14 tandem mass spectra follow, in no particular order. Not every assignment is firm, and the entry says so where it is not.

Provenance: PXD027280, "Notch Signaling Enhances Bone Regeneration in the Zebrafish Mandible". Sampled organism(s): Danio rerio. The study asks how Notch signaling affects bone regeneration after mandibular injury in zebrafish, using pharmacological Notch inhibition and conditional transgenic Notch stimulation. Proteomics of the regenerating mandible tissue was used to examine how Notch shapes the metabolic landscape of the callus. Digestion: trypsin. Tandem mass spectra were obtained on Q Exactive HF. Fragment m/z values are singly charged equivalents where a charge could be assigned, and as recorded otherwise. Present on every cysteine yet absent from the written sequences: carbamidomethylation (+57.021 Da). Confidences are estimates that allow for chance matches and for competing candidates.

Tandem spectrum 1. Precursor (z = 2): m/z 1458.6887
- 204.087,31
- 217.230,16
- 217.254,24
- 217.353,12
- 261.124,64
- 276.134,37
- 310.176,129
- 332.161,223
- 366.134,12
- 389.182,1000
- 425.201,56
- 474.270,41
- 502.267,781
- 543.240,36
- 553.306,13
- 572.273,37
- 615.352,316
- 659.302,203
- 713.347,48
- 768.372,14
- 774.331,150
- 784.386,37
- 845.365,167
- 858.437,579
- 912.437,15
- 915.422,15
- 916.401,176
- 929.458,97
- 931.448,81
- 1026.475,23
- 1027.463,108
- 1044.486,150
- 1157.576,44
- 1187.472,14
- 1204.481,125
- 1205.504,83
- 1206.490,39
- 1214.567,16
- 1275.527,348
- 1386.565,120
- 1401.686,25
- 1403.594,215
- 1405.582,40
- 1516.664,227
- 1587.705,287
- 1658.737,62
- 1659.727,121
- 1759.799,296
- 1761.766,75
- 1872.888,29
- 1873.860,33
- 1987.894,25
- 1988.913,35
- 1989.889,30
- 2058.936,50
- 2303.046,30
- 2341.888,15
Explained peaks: 261.12 b2; 276.13 int FAG; 310.18 y2; 332.16 b3; 389.18 b4; 425.20 y3; 474.27 a5; 502.27 b5; 572.27 y4; 615.35 b6; 659.30 y5; 774.33 y6; 845.37 y7; 858.44 b8; 912.44 b9-NH3; 916.40 y8; 929.46 b9; 1026.48 b10-H2O; 1027.46 b10-NH3; 1044.49 b10; 1157.58 b11; 1187.47 y10-NH3; 1204.48 y10; 1275.53 y11; 1386.57 y12-NH3; 1403.59 y12; 1516.66 y13; 1587.71 y14; 1658.74 y15; 1659.73 y15 13C; 1759.80 y16; 1872.89 b18; 1987.89 y18; 1988.91 y18 13C; 2058.94 y19
Candidate: (+42.01)-AFAGILNEADITAALQACQAADSFDYK
Confidence in the match: near certain, 99%
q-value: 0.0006

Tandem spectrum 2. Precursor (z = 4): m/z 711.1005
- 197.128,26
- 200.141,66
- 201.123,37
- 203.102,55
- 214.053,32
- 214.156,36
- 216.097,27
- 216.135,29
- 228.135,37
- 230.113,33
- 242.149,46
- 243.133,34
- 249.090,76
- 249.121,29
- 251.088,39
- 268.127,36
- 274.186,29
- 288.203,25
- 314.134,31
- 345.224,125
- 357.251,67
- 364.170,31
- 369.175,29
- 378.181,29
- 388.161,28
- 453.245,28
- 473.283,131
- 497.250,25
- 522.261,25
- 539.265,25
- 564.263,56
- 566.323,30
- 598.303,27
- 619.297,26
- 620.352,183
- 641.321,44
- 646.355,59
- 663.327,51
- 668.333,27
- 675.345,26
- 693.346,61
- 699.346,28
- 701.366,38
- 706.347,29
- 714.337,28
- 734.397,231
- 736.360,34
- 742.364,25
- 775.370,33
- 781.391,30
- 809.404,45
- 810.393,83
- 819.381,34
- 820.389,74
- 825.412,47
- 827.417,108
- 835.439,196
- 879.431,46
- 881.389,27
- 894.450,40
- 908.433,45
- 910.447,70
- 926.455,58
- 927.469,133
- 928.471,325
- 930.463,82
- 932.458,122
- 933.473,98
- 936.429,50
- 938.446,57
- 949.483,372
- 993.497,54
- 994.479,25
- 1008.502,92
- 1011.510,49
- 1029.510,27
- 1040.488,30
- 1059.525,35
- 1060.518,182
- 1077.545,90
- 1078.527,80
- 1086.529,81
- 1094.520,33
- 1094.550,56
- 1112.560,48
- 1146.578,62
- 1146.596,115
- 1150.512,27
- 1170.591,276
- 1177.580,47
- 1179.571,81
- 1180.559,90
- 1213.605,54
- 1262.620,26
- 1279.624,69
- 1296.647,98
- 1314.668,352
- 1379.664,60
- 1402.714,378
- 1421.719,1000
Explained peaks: 288.20 y2; 345.22 y3; 453.25 int THTI; 473.28 y4; 539.27 y9 2+; 620.35 y5; 714.34 b7; 734.40 y6; 809.40 b8-H2O; 827.42 b8; 835.44 y7; 910.45 b9-H2O; 928.47 b9; 932.46 y8-NH3; 938.45 b18-NH3 2+; 949.48 y8; 1011.51 b10-H2O; 1029.51 b10; 1059.53 y9-H2O; 1060.52 y9-NH3; 1077.55 y9; 1112.56 b11-H2O; 1213.61 b12-H2O; 1262.62 y11-NH3; 1279.62 y11; 1314.67 b13-H2O
Candidate: SVTSTHTITTTTTTETTQNTNFQGIR
Confidence in the match: near certain, 99%
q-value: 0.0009

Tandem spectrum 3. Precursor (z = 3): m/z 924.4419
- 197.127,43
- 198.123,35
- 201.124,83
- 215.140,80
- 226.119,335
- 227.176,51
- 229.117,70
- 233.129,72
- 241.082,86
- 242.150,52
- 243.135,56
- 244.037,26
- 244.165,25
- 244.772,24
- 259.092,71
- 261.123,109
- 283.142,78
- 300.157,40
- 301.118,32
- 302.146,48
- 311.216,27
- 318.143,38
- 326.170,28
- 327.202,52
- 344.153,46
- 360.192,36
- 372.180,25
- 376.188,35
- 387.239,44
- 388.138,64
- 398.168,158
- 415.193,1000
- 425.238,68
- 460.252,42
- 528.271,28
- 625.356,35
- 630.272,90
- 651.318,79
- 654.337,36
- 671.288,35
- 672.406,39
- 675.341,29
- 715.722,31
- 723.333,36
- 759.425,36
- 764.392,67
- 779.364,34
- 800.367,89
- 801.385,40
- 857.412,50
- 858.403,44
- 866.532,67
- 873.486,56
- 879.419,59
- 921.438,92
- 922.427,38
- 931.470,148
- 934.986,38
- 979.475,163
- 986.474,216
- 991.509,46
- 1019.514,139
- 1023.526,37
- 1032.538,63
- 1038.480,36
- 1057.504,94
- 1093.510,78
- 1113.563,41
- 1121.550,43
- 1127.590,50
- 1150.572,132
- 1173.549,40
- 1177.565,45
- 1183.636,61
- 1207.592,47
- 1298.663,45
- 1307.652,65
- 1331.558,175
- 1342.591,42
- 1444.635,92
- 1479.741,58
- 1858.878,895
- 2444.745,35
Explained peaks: 300.16 b3; 372.18 y6 2+; 388.14 int EEE; 630.27 y5; 779.36 y13 2+; 800.37 b7; 857.41 y7; 921.44 y16-NH3 2+; 986.47 y17 2+; 1057.50 y9; 1331.56 y11; 1444.64 y12; 1858.88 y16
Candidate: GIEEEEILPGFILCNAENLCHTGR
Confidence in the match: very likely, 90%
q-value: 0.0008

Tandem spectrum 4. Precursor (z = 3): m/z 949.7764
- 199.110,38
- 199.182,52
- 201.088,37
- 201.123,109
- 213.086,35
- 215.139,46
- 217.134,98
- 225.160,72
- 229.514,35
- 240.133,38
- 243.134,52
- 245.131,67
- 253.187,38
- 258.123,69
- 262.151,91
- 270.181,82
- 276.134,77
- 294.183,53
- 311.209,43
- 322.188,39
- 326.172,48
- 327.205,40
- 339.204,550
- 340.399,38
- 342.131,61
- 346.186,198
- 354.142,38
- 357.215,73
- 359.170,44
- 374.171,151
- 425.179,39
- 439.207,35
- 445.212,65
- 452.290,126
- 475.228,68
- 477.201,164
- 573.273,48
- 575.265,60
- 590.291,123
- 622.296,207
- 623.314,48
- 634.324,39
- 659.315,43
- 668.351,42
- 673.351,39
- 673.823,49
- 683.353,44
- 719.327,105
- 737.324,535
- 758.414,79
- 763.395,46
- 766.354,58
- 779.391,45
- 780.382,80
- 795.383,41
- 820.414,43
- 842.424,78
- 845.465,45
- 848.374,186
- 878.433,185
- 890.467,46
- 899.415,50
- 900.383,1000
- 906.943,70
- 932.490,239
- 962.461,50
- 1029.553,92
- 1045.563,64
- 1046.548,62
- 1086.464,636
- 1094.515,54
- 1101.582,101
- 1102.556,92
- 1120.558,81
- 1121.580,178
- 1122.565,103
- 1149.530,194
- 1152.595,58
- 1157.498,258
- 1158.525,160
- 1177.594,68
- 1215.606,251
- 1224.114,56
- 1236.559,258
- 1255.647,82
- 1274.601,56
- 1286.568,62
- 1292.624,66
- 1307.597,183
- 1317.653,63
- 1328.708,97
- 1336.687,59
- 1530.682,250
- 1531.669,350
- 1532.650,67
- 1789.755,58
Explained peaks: 270.18 b3; 339.20 b4-H2O; 346.19 y3; 357.22 b4; 374.17 int EPF; 445.21 int PFEA; 452.29 b5-H2O; 475.23 y4; 477.20 int PSYE; 622.30 y5; 719.33 int PSYEIE; 737.32 y6; 900.38 y7; 1086.46 y8; 1157.50 y9; 1286.57 y10; 1317.65 b12; 1530.68 y12
Candidate: GVISLPSYEIEEPFEAWYDFEGNR
Confidence in the match: very likely, 90%
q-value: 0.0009

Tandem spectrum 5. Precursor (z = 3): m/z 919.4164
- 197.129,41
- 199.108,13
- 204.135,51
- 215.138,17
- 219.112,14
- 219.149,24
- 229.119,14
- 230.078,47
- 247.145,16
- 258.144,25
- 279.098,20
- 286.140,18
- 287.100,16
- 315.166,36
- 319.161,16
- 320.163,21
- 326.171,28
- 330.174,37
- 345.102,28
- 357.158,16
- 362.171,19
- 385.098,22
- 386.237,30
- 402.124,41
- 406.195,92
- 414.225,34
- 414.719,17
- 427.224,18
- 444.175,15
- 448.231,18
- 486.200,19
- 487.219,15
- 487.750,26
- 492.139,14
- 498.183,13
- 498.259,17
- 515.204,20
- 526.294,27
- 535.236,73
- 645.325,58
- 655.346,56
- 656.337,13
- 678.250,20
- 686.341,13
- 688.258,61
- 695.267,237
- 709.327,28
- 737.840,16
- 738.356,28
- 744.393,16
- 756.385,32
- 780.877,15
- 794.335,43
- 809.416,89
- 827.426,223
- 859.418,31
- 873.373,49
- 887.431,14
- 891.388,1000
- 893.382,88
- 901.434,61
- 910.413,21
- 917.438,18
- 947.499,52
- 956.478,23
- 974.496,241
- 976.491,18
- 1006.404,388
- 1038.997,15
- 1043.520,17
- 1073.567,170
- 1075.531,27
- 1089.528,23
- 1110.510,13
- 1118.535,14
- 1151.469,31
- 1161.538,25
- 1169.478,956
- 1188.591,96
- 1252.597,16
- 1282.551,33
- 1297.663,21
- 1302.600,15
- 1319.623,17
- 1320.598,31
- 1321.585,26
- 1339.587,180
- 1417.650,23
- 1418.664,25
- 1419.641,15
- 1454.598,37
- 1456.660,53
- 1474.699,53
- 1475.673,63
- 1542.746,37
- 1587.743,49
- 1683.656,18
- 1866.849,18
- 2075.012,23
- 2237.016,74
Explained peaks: 197.13 int PV; 204.14 y2; 219.11 int AF; 219.15 int FV-CO; 229.12 int VE; 230.08 int DN; 247.15 int FV; 279.10 int YD; 286.14 int DGI; 287.10 int NDG; 319.16 y3; 320.16 int TAF; 326.17 int PVE; 330.17 b4; 345.10 int DND; 357.16 int PVC; 362.17 int FVD; 402.12 int DNDG; 406.20 y4; 427.22 b5; 444.18 int VDND; 486.20 int PVCE; 487.75 b10 2+; 492.14 int CESD; 498.26 int PVETA; 526.29 b6; 535.24 y5; 645.33 int PVETAF; 655.35 b7; 678.25 y6-NH3; 688.26 int PVCESD; 695.27 y6; 709.33 b14 2+; 737.84 b15 2+; 756.39 b8; 794.34 y7; 809.42 b9-H2O; 827.43 b9; 873.37 y8-H2O; 891.39 y8; 956.48 b10-H2O; 974.50 b10; 1006.40 y9; 1073.57 b11; 1151.47 y10-H2O; 1169.48 y10; 1188.59 b12; 1282.55 y11; 1321.59 y12-H2O; 1339.59 y12; 1417.65 b14; 1418.66 b14 13C; 1454.60 y13; 1456.66 b15-H2O; 1474.70 b15; 1587.74 b16; 1683.66 y15
Candidate: SGGKPVETAFVDNDGIYDPVCESDGK
Confidence in the match: near certain, 99%
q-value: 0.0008

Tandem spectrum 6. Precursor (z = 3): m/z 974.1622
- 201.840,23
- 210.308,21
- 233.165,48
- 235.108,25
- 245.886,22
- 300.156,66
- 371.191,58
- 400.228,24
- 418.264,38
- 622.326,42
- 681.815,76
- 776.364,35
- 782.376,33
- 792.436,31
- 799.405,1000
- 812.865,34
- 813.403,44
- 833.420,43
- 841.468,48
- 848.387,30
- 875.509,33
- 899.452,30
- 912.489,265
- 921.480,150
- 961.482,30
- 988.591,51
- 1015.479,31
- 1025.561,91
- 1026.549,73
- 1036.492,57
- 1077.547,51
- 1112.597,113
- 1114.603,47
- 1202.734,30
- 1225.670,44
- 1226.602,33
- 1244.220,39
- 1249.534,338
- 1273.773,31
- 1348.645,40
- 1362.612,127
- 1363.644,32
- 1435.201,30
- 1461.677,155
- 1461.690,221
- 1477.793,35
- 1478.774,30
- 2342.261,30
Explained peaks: 235.11 int YA; 300.16 int DAI; 400.23 y3; 681.82 b12 2+; 782.38 y7-NH3; 799.41 y7; 812.87 b14 2+; 848.39 b15 2+; 912.49 y8; 1025.56 y9; 1112.60 y10; 1225.67 y11; 1249.53 b11; 1362.61 b12; 1461.69 b13
Candidate: TFDEADREVDAIVYALSLLPQSSPQR
Confidence in the match: very likely, 90%
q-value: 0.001

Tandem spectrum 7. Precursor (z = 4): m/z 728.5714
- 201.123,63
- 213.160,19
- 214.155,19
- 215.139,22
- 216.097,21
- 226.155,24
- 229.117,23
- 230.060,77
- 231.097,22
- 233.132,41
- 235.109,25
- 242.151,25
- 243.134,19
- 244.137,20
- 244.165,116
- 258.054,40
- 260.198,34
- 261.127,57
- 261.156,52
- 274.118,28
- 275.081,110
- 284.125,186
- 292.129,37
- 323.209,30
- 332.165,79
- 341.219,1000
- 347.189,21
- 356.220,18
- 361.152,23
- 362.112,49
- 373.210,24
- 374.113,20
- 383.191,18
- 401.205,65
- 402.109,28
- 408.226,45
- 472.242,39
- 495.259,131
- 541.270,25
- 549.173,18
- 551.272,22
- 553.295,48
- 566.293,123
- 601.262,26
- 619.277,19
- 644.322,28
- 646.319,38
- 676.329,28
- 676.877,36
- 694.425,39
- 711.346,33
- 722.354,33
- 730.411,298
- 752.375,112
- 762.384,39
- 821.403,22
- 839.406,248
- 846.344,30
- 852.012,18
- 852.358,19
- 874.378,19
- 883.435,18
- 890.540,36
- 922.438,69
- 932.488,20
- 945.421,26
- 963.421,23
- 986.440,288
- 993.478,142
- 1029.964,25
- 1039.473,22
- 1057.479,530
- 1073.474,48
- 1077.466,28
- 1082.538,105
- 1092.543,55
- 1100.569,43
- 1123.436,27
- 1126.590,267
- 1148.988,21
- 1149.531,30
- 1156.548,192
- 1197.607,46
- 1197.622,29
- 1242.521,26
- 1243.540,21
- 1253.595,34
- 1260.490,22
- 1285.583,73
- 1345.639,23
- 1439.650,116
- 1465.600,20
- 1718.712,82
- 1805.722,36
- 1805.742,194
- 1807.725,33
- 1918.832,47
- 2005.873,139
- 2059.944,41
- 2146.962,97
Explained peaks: 226.16 y2-H2O; 244.17 y2; 258.05 b2-NH3; 274.12 int SGF-H2O; 275.08 b2; 292.13 int SGF; 323.21 y3-H2O; 341.22 y3; 362.11 b3; 402.11 b4-NH3; 549.17 b5-NH3; 551.27 y10 2+; 553.30 y5; 1029.96 y19 2+; 1073.47 y20 2+; 1285.58 y12-H2O
Candidate: CNSGFSLSGSSNLHCSDDGTFKPDPPK
Confidence in the match: very likely, 90%
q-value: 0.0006

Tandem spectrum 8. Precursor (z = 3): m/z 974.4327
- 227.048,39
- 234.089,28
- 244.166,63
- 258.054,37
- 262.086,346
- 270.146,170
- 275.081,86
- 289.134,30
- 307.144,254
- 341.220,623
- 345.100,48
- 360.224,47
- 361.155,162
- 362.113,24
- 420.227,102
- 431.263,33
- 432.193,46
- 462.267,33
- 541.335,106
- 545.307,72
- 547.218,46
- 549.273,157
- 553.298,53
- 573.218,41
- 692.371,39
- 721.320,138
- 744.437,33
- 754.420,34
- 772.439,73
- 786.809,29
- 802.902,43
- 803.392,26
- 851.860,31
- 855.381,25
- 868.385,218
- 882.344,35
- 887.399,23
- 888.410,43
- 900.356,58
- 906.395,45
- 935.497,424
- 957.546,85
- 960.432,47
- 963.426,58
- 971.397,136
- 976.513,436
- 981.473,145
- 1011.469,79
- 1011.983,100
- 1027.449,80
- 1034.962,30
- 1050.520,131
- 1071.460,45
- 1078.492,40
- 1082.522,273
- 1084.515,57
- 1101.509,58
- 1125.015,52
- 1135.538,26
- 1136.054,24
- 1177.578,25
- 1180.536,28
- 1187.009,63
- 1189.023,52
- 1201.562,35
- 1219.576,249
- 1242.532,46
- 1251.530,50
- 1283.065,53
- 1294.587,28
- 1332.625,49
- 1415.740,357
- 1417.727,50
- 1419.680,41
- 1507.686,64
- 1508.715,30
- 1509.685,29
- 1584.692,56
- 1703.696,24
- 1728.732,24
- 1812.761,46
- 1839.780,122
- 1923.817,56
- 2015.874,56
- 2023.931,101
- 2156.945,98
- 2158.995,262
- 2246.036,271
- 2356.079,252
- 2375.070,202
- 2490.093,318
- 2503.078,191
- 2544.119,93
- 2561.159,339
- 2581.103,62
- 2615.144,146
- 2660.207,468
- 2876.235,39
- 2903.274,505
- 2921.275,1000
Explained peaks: 244.17 y2; 258.05 b2-NH3; 275.08 b2; 341.22 y3; 362.11 b3; 553.30 y5; 721.32 b14-NH3 2+; 1034.96 y19 2+; 1078.49 y20 2+; 2356.08 y22; 2581.10 b24; 2921.28 precursor
Candidate: CNSGFSLSGSPNLHCSDDGTFKPDPPK
Confidence in the match: very likely, 90%
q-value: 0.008

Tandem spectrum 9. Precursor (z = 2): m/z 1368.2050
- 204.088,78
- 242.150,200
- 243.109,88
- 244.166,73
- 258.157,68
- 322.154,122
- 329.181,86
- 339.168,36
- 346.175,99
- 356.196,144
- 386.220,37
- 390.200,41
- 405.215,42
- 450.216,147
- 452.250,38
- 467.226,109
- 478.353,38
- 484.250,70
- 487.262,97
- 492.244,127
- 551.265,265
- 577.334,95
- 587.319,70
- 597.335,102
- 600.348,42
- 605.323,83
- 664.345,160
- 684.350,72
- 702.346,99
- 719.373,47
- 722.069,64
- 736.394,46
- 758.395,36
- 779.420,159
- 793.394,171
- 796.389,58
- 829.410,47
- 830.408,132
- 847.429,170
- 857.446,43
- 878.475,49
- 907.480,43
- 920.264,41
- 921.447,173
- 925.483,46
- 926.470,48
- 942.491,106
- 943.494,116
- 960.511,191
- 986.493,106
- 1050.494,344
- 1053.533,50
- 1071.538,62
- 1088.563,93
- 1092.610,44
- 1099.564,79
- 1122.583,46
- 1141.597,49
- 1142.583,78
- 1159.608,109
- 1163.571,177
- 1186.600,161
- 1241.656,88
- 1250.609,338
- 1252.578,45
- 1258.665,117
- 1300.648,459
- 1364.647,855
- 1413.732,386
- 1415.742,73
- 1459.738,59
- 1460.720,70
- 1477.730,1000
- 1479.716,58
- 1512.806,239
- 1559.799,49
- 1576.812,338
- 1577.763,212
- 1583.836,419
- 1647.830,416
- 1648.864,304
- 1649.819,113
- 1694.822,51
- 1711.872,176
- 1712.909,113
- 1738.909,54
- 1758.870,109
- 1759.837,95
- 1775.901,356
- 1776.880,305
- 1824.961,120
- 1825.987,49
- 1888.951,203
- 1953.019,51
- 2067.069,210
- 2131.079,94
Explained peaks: 242.15 int IQ; 243.11 int NQ; 258.16 y2-CH4SO; 322.15 y2; 329.18 int SIQ; 346.18 b3-H2O; 450.22 y3; 484.25 int QLNQ; 487.26 y4-CH4SO; 492.24 b4; 551.27 y4; 577.33 a5; 587.32 b5-H2O; 600.35 y5-CH4SO; 605.32 b5; 664.35 y5; 702.35 b6-NH3; 719.37 b6; 793.39 y6; 829.41 b7-H2O; 830.41 b7-NH3; 847.43 b7; 857.45 y7-CH4SO; 921.45 y7; 942.49 b8-H2O; 943.49 b8-NH3; 960.51 b8; 986.49 y8-CH4SO; 1050.49 y8; 1071.54 b9-NH3; 1088.56 b9; 1122.58 y19 2+; 1141.60 b10-H2O; 1142.58 b10-NH3; 1159.61 b10; 1163.57 y9; 1186.60 y20 2+; 1241.66 b11-NH3; 1250.61 y10; 1258.67 b11; 1300.65 y11-CH4SO; 1364.65 y11; 1413.73 y12-CH4SO; 1459.74 y12-H2O; 1460.72 y12-NH3; 1477.73 y12; 1512.81 y13-CH4SO; 1559.80 y13-NH3; 1576.81 y13; 1583.84 y14-CH4SO; 1647.83 y14; 1758.87 y15-NH3; 1775.90 y15; 1888.95 y16; 2067.07 y18-CH4SO; 2131.08 y18
Candidate: YSIQLNQLQAVINSLEQELTQM(+15.99)R
Confidence in the match: near certain, 99%
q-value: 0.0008

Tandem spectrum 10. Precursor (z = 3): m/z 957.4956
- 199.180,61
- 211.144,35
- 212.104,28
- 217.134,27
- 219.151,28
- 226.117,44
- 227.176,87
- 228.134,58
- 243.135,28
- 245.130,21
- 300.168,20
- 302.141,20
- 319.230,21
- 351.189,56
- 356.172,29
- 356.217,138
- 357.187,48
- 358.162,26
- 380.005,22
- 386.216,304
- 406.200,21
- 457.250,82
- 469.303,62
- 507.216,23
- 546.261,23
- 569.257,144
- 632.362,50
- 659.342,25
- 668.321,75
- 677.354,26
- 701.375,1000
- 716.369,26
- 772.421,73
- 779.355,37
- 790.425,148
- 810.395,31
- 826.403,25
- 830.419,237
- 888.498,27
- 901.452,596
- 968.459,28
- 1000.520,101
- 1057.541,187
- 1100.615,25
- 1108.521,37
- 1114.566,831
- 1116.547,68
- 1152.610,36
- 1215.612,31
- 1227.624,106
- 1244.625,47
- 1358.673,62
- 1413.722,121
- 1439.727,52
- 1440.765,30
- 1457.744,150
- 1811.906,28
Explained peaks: 199.18 a2; 212.10 int PGG; 217.13 int PF-CO; 226.12 int APG; 227.18 b2; 228.13 int NI; 243.14 int IE; 245.13 int PF; 300.17 int WL; 351.19 y7 2+; 356.22 b3; 386.22 y4; 406.20 int ELY; 457.25 y5; 469.30 b4; 569.26 int PENID; 632.36 b5; 668.32 int PENIDV; 701.38 y7; 772.42 b7-H2O; 790.43 b7; 830.42 y8; 901.45 y9; 1000.52 y10; 1057.54 y11; 1114.57 y12; 1227.62 y13; 1358.67 b12; 1413.72 y14; 1439.73 b13-H2O; 1457.74 b13
Candidate: LIELYGTPENIDVWLGGVAEPFAPGGR
Confidence in the match: near certain, 99%
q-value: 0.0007

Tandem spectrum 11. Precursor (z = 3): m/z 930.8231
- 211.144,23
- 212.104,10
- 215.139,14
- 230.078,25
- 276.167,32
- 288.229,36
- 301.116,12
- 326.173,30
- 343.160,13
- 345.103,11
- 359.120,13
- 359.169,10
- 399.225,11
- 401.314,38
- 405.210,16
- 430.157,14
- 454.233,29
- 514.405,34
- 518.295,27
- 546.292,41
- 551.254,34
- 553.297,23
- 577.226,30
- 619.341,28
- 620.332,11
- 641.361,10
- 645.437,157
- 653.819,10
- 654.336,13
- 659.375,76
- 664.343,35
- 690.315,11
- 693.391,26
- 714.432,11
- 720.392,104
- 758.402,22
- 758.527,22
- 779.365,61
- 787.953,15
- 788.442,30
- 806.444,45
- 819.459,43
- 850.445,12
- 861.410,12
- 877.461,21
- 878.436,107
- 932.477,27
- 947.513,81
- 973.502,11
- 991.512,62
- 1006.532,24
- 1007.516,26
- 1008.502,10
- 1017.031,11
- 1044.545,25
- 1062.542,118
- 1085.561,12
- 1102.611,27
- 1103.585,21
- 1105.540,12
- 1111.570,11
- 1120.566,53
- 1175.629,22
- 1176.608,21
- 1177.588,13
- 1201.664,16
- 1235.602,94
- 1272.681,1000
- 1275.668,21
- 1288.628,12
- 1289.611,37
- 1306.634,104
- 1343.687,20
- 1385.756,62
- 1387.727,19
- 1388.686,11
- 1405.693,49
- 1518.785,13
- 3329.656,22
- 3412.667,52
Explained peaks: 211.14 int IP; 215.14 int TL; 230.08 int ND; 276.17 y2; 301.12 int NDA; 326.17 int PLD; 343.16 int DQV; 359.12 int END; 399.23 b4; 405.21 y3; 430.16 int AEND; 454.23 int PLDQ; 518.30 y4; 546.29 b5; 553.30 int PLDQV; 619.34 y5; 641.36 b6-H2O; 659.38 b6; 693.39 y12 2+; 720.39 y6; 788.44 b7-H2O; 806.44 b7; 819.46 y7; 947.51 y8; 1006.53 b9; 1044.55 y9-H2O; 1062.54 y9; 1120.57 b10; 1175.63 y10; 1235.60 b11; 1272.68 y11; 1288.63 b12-H2O; 1289.61 b12-NH3; 1306.63 b12; 1343.69 y24-NH3 2+; 1385.76 y12; 1388.69 b13-NH3; 1405.69 b13; 1518.79 b14
Candidate: SPTLFIFAENDAVIPLDQVTTLETR
Confidence in the match: near certain, 99%
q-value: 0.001

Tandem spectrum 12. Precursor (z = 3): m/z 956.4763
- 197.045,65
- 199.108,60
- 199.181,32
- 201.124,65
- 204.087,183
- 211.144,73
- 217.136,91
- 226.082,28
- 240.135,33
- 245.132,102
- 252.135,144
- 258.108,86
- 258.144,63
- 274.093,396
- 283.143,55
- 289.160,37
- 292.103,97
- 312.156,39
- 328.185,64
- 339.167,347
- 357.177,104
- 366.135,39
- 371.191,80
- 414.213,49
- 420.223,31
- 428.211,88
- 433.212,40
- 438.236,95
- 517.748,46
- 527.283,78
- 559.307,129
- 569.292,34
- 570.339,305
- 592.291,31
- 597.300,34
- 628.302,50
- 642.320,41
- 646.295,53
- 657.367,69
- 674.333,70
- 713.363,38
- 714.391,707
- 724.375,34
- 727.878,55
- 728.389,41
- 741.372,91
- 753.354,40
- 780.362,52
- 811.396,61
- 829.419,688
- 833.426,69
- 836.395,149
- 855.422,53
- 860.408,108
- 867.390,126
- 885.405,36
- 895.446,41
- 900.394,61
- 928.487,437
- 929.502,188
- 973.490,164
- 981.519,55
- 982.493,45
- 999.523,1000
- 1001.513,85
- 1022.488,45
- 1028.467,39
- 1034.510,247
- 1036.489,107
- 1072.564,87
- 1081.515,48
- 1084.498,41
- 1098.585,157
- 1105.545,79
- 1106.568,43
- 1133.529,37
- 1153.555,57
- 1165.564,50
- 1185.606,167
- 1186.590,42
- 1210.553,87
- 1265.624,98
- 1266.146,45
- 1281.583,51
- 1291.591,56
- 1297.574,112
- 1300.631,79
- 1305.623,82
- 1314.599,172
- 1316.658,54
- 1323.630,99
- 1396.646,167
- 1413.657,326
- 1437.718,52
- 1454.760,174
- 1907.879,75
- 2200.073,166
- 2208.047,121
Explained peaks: 199.11 int PT; 240.14 int ASV-H2O; 258.14 int ASV; 289.16 y2; 328.19 b3; 357.18 int PTAS; 414.21 int LWN; 527.28 int PTASVA; 570.34 y5; 628.30 b5; 657.37 y6; 714.39 y7; 724.38 b6-NH3; 727.88 y15 2+; 811.40 y8-H2O; 829.42 y8; 833.43 y17-NH3 2+; 855.42 b7; 928.49 y9; 981.52 y10-H2O; 982.49 y10-NH3; 999.52 y10; 1084.50 b9; 1098.59 y11; 1185.61 y12; 1297.57 b11-NH3; 1314.60 b11; 1396.65 b12-NH3; 1413.66 b12; 1437.72 y15-NH3; 1454.76 y15
Candidate: VDLWNLNNDTEVPTASVAVDGSPALNR
Confidence in the match: near certain, 99%
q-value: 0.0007

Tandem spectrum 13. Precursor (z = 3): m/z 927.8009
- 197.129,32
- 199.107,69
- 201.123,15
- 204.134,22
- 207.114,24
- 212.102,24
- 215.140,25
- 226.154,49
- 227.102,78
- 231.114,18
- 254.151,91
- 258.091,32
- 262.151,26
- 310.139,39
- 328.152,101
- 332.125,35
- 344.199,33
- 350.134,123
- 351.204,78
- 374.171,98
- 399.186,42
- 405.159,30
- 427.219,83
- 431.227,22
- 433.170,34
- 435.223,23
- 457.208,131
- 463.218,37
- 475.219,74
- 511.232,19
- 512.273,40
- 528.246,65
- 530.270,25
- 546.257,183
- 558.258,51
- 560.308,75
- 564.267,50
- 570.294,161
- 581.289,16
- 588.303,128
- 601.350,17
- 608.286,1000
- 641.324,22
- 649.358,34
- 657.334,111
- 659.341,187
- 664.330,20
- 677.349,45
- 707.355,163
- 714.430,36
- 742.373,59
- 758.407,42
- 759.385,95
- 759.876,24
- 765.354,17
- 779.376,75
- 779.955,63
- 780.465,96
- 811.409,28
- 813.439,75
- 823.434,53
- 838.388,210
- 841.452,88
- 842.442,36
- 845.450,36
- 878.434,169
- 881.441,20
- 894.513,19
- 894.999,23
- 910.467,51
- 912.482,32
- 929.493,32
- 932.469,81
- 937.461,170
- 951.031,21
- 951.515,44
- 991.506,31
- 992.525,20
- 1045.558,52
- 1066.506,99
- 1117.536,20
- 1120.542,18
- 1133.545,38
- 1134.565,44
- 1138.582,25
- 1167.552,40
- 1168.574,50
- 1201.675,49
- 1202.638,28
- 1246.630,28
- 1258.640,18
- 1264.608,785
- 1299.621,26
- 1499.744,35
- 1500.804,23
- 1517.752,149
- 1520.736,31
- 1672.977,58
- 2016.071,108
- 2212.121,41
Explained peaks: 197.13 int VP; 199.11 int PT; 204.13 y2; 207.11 a2; 215.14 int LT; 227.10 int PE; 231.11 int VM; 254.15 int PGV; 258.09 int PC; 310.14 int PTE-H2O; 328.15 int PTE; 332.13 b3-H2O; 350.13 b3; 351.20 y3; 374.17 int PEF; 405.16 int PCF; 427.22 int VPTE; 435.22 a4; 463.22 b4; 475.22 int PEFT; 511.23 y4; 546.26 b5-H2O; 558.26 int PTEVM; 564.27 b5; 581.29 int PGVPTE; 588.30 int PEFTL; 608.29 y5; 649.36 a6; 659.34 b6-H2O; 677.35 b6; 707.36 y6; 759.39 y14 2+; 838.39 y7; 937.46 y8; 1066.51 y9; 1133.55 b10-H2O; 1167.55 y10; 1246.63 b11-H2O; 1264.61 y11; 1499.74 y14-H2O; 1517.75 y14
Candidate: FSDLTIPEFTLPGVPTEVMVPCFGK
Confidence in the match: near certain, 99%
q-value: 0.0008

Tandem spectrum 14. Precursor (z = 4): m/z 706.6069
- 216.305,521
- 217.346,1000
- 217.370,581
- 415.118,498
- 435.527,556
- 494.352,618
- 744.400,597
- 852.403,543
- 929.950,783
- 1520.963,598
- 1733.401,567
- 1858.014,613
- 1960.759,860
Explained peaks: 744.40 y7; 852.40 b7
Candidate: AWHESQITEVQVQVTQNTEALQGAR
Confidence in the match: toss-up, 60%